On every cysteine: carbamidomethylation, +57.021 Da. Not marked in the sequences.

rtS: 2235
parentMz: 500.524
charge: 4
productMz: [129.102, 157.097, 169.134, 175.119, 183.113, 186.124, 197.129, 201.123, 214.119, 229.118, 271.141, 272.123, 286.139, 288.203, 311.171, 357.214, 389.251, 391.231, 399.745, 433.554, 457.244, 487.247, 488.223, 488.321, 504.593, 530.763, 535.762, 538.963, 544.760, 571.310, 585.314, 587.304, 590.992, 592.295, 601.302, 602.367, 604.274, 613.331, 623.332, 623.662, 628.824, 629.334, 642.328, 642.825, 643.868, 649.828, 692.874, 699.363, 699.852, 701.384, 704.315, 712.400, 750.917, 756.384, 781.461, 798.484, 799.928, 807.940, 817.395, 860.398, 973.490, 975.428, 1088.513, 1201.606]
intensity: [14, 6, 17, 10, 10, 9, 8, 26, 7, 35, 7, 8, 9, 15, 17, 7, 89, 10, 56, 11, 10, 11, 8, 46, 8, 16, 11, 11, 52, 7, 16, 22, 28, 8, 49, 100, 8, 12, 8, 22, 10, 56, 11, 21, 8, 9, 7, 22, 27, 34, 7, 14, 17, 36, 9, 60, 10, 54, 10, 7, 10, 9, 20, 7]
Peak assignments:
- 175.119: y1 +R
- 288.203: y2 +L
- 389.251: y3 +T
- 488.321: y4 +V
- 602.367: y5 +N
- 798.484: y7 +PV
- 399.745: y7++
- 643.868: y11++
- 701.384: y12++ +D
- 750.917: y13++ +V
- 807.940: y14++ +N
- 538.963: y14+++
- 590.992: y16+++ +GV
- 629.334: y17+++ +D
- 229.118: b2 +ID
- 286.139: b3 +G
- 1088.513: b10
- 544.760: b10++
- 1201.606: b11 +I
- 601.302: b11++
- 649.828: b12++ +P
- 433.554: b12+++
- 699.363: b13++ +V
- 756.384: b14++ +N
- 504.593: b14+++
- 186.124: y3-H2O++
- 781.461: y7-NH3
- 391.231: y7-NH3++
- 692.874: y12-NH3++
- 592.295: b11-H2O++
- 201.123: a2
- 129.102: GV-CO internal
- 157.097: GV internal
- 169.134: PV-CO internal
- 197.129: PV internal
- 214.119: VN internal
- 271.141: GVN internal
- 272.123: DGV internal
- 311.171: PVN internal
Potential peptides:
1) IDGVNVDTHHIPVNVTLR (confidence 99%)
Intensity explained: 77%
Bond coverage: 15 of 17
Order taken from the database: T8-H10

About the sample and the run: The sample: run type: standard. For these spectra the fragmentation method was HCD. These are synthetic peptides, not a digest.